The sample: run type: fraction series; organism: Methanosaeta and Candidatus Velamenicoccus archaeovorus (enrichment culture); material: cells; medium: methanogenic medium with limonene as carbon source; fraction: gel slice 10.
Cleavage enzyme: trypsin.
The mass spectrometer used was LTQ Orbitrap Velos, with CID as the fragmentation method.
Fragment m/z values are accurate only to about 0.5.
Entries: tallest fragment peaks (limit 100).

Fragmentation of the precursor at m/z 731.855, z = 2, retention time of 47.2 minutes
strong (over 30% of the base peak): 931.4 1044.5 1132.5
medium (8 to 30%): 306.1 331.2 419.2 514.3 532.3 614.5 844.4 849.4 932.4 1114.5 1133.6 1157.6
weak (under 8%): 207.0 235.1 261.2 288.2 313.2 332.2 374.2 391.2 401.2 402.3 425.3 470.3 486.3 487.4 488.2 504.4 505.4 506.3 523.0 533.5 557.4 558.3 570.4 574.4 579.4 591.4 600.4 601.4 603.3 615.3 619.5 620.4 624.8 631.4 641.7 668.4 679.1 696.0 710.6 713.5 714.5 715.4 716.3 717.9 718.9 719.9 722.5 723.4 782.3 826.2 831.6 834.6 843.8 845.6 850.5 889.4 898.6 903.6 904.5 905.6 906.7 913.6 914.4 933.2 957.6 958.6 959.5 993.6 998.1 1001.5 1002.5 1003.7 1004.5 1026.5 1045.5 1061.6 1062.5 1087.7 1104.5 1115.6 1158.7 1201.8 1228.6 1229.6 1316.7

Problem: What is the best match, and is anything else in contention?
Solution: SFALISDDPDAPSK
P(correct): 99%

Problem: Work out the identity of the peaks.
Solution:
m/z 235.1: b2
m/z 306.1: b3
m/z 331.2: y3
m/z 391.2: a4
m/z 401.2: b4-H2O
m/z 402.3: y4
m/z 419.2: b4
m/z 504.4: a5
m/z 514.3: b5-H2O
m/z 532.3: b5
m/z 533.5: b5 13C
m/z 579.4: y11++
m/z 601.4: b6-H2O
m/z 614.5: y6
m/z 615.3: y6 13C
m/z 619.5: b6
m/z 620.4: b6 13C
m/z 844.4: y8
m/z 845.6: y8 13C
m/z 849.4: b8
m/z 850.5: b8 13C
m/z 931.4: y9
m/z 932.4: y9 13C
m/z 1044.5: y10
m/z 1045.5: y10 13C
m/z 1061.6: b10
m/z 1062.5: b10 13C
m/z 1114.5: b11-H2O
m/z 1115.6: b11-H2O 13C
m/z 1132.5: b11
m/z 1133.6: b11 13C
m/z 1157.6: y11
m/z 1158.7: y11 13C
m/z 1228.6: y12
m/z 1316.7: b13

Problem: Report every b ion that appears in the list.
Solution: b2, b3, b4, b5, b6, b8, b10, b11 and b13.

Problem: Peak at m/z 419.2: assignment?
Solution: The peak at m/z 419.2 is the ion b4, which here means the first 4 residues (SFAL), charge 1+.

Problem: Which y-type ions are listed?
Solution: y3, y4, y6, y8, y9, y10, y11 and y12.

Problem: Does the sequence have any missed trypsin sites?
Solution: No.